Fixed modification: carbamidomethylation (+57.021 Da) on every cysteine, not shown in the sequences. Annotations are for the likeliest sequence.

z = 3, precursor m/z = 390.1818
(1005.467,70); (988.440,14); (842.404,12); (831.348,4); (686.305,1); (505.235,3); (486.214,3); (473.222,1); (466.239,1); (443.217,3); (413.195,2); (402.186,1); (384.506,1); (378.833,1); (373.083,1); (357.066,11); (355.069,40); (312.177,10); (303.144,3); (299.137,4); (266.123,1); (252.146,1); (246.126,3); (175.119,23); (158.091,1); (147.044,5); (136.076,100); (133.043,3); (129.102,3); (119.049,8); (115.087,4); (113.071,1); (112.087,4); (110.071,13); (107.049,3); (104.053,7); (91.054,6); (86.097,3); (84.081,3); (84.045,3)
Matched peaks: 175.119 y1; 312.177 y2; 443.217 y3; 686.305 y5; 842.404 y6; 1005.467 y7; 158.091 y1-NH3; 413.195 y6-NH3++; 988.440 y7-NH3; 299.137 a2; 384.506 precursor-NH3+++; 84.045 imm E-H2O; 104.053 imm M; 110.071 imm H; 112.087 imm R-NH3; 136.076 imm Y
Leading candidate: YYRENMHR - 0.99
Modifications: none
Precursor error: -0.7 ppm
Matched intensity: 70%
Cleavages seen: 6 of 7
From protein: Major prion protein (PRNP, P04156)
Taxon: Homo sapiens

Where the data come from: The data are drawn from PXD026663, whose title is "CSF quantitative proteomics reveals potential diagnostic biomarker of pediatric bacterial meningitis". The origin of the sample is Homo sapiens. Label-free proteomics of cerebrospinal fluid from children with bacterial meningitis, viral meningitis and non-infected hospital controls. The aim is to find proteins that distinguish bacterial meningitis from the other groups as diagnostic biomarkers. Sample conditions: material: cerebrospinal fluid. Peptides were produced with trypsin as the protease. Source instrument: Q Exactive. Fragments with a clear isotope pattern were recalculated as singly charged ions.